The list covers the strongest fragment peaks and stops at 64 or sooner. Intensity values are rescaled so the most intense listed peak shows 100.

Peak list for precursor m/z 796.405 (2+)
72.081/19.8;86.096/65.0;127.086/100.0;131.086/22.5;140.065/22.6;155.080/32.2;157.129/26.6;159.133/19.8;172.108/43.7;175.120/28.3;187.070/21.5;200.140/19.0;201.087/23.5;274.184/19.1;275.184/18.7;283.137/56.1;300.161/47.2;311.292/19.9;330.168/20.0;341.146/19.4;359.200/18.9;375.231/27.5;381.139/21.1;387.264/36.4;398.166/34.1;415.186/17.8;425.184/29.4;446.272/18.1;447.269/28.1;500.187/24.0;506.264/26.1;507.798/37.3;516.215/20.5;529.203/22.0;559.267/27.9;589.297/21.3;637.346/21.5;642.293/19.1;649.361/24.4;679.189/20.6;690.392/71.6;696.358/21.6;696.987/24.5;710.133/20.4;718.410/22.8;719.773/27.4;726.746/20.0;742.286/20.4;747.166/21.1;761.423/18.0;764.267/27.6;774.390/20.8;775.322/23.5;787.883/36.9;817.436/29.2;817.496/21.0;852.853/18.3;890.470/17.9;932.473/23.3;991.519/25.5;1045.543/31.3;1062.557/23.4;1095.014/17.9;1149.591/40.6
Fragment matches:
| m/z | ion |
|---|---|
| 72.081 | imm(V) |
| 86.096 | imm(L/I) |
| 175.120 | y1 |
| 201.087 | b2 |
| 274.184 | y2 |
| 387.264 | y3 |
| 690.392 | y6 |
| 696.358 | y13++ |
| 761.423 | y7 |
| 787.883 | precursor-NH3++ |
| 890.470 | y8 |
| 991.519 | y9 |
| 1045.543 | y10-NH3 |
| 1062.557 | y10 |
| 1149.591 | y11 |
Candidate: EAIESATEAATMIVR (firm)
Formula: C66H114N18O25S | Explained intensity: 27% | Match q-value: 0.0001

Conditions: Material from Haloferax mediterranei ATCC 33500 was analysed. Membrane pellet solubilised with Triton X-100, enriched by DEAE-Sepharose then Q-Sepharose; TCA precipitation, reduction, alkylation, trypsin in-solution digestion, C18 desalting; Agilent 1290 LC with AdvanceBio peptide mapping column, 6550 QTOF, positive ESI, Auto MS/MS top 20. Recorded for this sample: strain: R-4 (ATCC 33500); material: membrane fraction (detergent micelles); genotype: wild type; treatment: anaerobic with 50 mM nitrate (denitrifying); time: 6 days anaerobic incubation; medium: 20% salt water with 0.5% yeast extract; extract: Triton X-100 solubilised membrane proteins; method: reversed-phase peptide LC, positive ESI QTOF, Auto MS/MS. The digesting enzyme was trypsin. Acquired with CID fragmentation.